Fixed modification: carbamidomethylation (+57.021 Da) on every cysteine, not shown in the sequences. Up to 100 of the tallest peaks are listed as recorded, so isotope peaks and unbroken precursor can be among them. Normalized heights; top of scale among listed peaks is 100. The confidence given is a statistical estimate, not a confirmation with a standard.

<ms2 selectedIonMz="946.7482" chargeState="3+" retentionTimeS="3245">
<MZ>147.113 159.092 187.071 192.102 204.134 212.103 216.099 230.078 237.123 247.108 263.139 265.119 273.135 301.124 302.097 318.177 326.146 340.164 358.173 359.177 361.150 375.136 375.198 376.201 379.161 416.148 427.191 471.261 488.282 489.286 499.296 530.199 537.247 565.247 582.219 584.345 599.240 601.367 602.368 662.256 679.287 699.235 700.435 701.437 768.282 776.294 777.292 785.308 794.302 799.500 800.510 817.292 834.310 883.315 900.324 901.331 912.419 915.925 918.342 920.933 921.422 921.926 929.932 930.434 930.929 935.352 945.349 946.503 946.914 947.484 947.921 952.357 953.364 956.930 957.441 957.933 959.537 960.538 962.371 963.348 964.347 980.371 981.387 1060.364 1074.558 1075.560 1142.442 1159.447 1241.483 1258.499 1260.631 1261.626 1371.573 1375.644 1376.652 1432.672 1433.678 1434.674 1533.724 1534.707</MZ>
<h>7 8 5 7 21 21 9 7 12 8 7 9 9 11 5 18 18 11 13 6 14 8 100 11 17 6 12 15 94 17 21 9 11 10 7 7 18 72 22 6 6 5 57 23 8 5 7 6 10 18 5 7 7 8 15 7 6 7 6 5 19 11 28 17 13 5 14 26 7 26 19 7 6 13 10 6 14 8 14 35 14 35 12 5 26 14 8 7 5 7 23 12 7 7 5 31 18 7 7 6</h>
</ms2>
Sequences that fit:
1. YTNWNDGEPNNTGDGEDCVVILGNGK [secure, 99%]
Modifications: only the fixed ones | Theoretical neutral mass: 2837.2199 Da | Precursor mass error: +1.0 ppm | Intensity explained: 76% | Backbone bonds with an ion: 20 of 25 | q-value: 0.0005 | Protein match: Mannose-binding protein C (Mbl2, P41317) | Position in protein: 201-226 | Taxon: Mus musculus | Neutral mass: 2837.223 Da
Annotated peaks:
147.113 → y1
159.092 → W immonium
187.071 → int. GE
204.134 → y2
212.103 → int. PN
216.099 → int. TN
230.078 → int. ND
237.123 → a2
247.108 → b2-H2O
265.119 → b2
302.097 → int. DGE
318.177 → y3
326.146 → int. PNN
358.173 → y4-NH3
359.177 → int. CVV
361.150 → b3-H2O
375.198 → y4
376.201 → y4 iso1
379.161 → b3
427.191 → int. PNNT
471.261 → y5-NH3
488.282 → y5
489.286 → y5 iso1
530.199 → int. NWND
537.247 → a4
565.247 → b4
584.345 → y6-NH3
599.240 → int. PNNTGD
601.367 → y6
602.368 → y6 iso1
662.256 → b5-NH3
679.287 → b5
700.435 → y7
701.437 → y7 iso1
776.294 → b6-H2O
777.292 → b6-NH3
794.302 → b6
799.500 → y8
800.510 → y8 iso1
834.310 → b7-NH3
920.933 → y18-H2O++
921.422 → y18-NH3++
921.926 → y18-NH3++ iso1
929.932 → y18++
930.434 → y18++ iso1
930.929 → y18++ iso2
959.537 → y9
960.538 → y9 iso1
962.371 → b8-H2O
963.348 → b8-NH3
964.347 → b8-NH3 iso1
980.371 → b8
1074.558 → y10
1075.560 → y10 iso1
1260.631 → y12
1261.626 → y12 iso1
1375.644 → y13
1376.652 → y13 iso1
1432.672 → y14
1433.678 → y14 iso1
1434.674 → y14 iso2
1533.724 → y15

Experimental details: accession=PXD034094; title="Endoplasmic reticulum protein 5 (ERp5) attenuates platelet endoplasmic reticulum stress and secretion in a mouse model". This one is from Mus musculus. Washed mouse platelets stimulated with thrombin (0.5 U/ml, 5 min); releasate and pellet lysed in SDC, reduced, alkylated, trypsin-digested, StageTip cleanup; nanoLC C18 50 cm, 70 min gradient, Orbitrap DDA top-20 HCD. The sample: genotype: wild type; material: platelet releasate; treatment: thrombin 0.5 U/ml; time: 5 min; sex: male. Cleaved with trypsin. Which instrument and fragmentation? Q Exactive HF and HCD.